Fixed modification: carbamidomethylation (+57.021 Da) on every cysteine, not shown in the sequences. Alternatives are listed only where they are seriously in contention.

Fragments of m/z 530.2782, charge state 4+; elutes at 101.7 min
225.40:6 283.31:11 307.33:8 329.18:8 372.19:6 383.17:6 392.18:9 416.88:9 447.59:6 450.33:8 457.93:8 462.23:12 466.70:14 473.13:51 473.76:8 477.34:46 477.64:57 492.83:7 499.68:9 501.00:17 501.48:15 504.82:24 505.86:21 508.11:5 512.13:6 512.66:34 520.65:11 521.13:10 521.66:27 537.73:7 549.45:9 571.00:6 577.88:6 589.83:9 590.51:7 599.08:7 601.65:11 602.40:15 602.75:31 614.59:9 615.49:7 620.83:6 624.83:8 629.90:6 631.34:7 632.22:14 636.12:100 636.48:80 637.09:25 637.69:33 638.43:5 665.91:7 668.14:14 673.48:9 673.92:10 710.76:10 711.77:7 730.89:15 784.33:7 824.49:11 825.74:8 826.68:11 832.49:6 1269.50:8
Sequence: VLTCGQWGERVPGLDFKR 0.99
Formula: C94H148N28O26S; Precursor error: -0.2 ppm; Intensity explained: 20%; Bond coverage: 7 of 17; From protein: Bifunctional purine biosynthesis protein PurH (purH, Q8X611); Location: 364-381; Protein's organism: Escherichia coli; Precursor neutral mass: 2117.084 Da; Order not shown by the fragments: C4-Q6, W7-V11, P12-L14, F16-R18
Matched peaks: y4^2 at 283.31; y7^2 at 416.88; y3 at 450.33; y15^3 at 602.75; a6 at 631.34; y16^3 at 636.12; y17^3 at 673.92; y12^2 at 730.89; y7 at 832.49

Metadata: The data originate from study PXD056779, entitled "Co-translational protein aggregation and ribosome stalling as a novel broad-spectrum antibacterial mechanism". Biological source: Escherichia coli. Sample details: material: cells. Digestion enzyme: trypsin. Instrument used: LTQ Orbitrap Elite. Fragment m/z values are accurate only to about 0.5.